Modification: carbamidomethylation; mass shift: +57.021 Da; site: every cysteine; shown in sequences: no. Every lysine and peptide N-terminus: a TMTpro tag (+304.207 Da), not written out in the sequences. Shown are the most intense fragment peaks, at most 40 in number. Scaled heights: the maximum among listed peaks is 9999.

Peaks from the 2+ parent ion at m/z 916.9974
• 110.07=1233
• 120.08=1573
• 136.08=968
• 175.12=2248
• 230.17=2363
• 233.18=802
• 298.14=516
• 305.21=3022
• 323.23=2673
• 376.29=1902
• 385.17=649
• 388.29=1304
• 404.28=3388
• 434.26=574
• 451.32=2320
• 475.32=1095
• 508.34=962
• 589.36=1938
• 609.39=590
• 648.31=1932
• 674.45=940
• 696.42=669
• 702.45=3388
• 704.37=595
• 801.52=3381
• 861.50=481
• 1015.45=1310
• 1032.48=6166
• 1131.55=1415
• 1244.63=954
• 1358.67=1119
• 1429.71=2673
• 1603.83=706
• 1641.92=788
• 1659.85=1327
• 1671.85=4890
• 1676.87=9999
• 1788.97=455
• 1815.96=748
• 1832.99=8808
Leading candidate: unidentified

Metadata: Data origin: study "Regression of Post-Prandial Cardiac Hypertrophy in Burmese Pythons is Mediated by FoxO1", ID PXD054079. The material is from Python bivittatus. Digest: trypsin. Instrument: Q Exactive HF-X. The software merged each recognised isotope cluster into one peak at charge 1.